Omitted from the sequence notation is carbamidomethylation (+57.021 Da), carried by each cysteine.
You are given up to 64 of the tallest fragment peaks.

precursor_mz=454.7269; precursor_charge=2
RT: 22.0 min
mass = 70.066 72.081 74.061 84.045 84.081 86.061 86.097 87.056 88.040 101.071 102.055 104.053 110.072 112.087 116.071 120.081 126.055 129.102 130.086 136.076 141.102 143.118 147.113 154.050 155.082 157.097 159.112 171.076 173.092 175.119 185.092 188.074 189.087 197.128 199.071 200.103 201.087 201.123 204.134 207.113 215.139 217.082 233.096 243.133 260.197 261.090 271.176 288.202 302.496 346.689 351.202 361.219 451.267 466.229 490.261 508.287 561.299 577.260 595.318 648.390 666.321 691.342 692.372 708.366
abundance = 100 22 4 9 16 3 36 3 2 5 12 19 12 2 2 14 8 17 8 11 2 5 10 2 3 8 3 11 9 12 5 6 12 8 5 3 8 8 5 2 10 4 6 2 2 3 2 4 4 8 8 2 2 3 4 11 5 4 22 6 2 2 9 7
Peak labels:
- 175.12: y1 +R
- 288.20: y2 +L
- 451.27: y3 +Y
- 508.29: y4 +G
- 595.32: y5 +S
- 692.37: y6 +P
- 346.69: y6++
- 217.08: b2 +ES
- 271.18: y2-NH3
- 199.07: b2-H2O
- 102.06: a1
- 189.09: a2
- 157.10: SP-CO internal
- 185.09: SP internal
- 70.07: Imm-P
- 84.05: Imm-E-H2O
- 86.10: Imm-L/I
- 112.09: Imm-R-NH3
- 136.08: Imm-Y
Top candidate: ESPSGYLR (near certain)
Elemental formula: C39H61N11O14 | Error: -0.8 ppm | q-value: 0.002 | Species: Homo sapiens | Residues the ladder does not order: E1-S2

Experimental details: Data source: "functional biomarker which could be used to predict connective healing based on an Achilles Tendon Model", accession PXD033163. Species of origin: Homo sapiens. The digestion used trypsin. Tandem mass spectra were obtained by HCD.